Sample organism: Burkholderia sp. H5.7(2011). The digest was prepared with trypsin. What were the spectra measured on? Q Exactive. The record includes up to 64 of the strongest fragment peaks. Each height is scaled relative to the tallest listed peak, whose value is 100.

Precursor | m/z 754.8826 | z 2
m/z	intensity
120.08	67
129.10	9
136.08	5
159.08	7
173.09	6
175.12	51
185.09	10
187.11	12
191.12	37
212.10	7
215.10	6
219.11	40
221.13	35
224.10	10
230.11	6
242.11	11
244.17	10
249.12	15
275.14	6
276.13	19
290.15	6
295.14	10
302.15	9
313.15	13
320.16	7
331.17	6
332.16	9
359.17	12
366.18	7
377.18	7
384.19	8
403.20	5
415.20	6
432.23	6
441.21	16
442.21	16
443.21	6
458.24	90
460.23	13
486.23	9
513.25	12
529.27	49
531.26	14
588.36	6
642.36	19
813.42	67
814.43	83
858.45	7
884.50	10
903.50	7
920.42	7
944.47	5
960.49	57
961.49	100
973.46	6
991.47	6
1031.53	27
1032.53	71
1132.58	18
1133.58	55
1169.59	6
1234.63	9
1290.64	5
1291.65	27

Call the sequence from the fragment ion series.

The precursor's neutral mass is 1507.751 Da, given m/z 754.8826 and charge 2+.

y ladder, read from the C-terminal end, beginning with water plus a proton (19.018):
y1 175.12: +156.10 = R
y2 290.15: +115.03 = D
y4 458.24: +168.09 = a gap that fits A + P (order open)
y5 529.27: +71.03 = A
y6 642.36: +113.09 = L/I
y8 813.42: +171.06 = a gap that fits G + N (order open)
y9 960.49: +147.07 = F
y10 1031.53: +71.04 = A
y11 1132.58: +101.05 = T
y13 1290.64: +158.06 = a gap that fits A + S, or G + T (order open)
From: last y ion; to: whole peptide (MH+); difference: 218.12 = a gap that fits A + F (order open)

In the b series, reading runs from the N-terminus and begins at a proton (1.007):
b2 219.11: +218.10 = a gap that fits A + F (order open)
b3 276.13: +57.02 = G
b4 377.18: +101.05 = T

That gives {218.10}GTTAF{171.06}LA{168.09}DR; these steps do not settle the rest. Read L as L or I.

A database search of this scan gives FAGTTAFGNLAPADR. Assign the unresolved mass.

218.10 Da is FA, whose residues add up to 218.106.
171.06 Da is GN, whose residues add up to 171.064.
168.09 Da is PA, whose residues add up to 168.090.
Total: 1507.742 Da calculated, 1507.751 Da from the precursor.

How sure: 99%
Peaks accounted for: 120.08 = imm. F, 159.08 = GT internal, 173.09 = TA internal, 175.12 = y1, 191.12 = a2, 212.10 = AGT-H2O internal, 219.11 = b2, 230.11 = AGT internal, 276.13 = b3, 290.15 = y2, 302.15 = TAF-H2O internal, 320.16 = TAF internal, 359.17 = b4-H2O, 377.18 = b4, 432.23 = FGNL internal, 441.21 = y4-NH3, 458.24 = y4, 529.27 = y5, 531.26 = b6-H2O, 642.36 = y6, 813.42 = y8, 960.49 = y9, 1031.53 = y10, 1132.58 = y11, 1290.64 = y13